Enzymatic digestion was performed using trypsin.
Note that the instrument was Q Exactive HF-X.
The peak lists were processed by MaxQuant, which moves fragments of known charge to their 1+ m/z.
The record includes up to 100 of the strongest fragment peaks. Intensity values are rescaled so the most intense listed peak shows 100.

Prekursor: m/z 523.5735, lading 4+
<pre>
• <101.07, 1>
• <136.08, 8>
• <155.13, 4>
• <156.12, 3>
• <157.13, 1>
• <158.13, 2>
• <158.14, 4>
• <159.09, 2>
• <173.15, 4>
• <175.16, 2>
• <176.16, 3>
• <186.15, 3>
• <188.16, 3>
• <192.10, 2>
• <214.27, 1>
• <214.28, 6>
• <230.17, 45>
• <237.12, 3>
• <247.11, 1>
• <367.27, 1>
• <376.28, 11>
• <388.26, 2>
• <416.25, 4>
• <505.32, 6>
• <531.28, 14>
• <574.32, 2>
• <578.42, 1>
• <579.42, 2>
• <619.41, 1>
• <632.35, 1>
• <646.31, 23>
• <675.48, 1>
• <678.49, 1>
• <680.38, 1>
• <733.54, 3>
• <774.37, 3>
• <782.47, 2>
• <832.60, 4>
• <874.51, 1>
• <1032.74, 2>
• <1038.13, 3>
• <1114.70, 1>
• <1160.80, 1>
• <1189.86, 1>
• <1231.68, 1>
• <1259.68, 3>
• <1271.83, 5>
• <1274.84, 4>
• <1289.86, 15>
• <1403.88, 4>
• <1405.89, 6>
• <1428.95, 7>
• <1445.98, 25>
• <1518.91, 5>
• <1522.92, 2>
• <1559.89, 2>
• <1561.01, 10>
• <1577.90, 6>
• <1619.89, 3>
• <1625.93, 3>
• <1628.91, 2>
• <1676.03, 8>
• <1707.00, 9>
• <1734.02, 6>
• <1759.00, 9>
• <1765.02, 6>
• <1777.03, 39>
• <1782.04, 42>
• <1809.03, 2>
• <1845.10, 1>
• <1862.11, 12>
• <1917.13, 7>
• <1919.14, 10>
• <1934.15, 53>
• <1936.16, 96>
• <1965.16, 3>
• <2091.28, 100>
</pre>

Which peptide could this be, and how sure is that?
[TMT6plex]-WDDQQK[TMT6plex]VK[TMT6plex]K[TMT6plex] [0.99]

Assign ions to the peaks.
precursor (2091.28), whole tag (230.17), y6 (1445.98), b3 (646.31), b2 (531.28), y1 (376.28), y7 (1561.01), y8 (1676.03), y6-NH3 (1428.95), b1 (416.25), y3 (832.60), y2 (733.54), b4 (774.37), b6 (1259.68), a1 (388.26), imm W (159.09), y2++ (367.27), imm Q (101.07), a6 (1231.68), y4 (1189.86)

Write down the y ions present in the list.
y1, y2, y3, y4, y6, y7 and y8.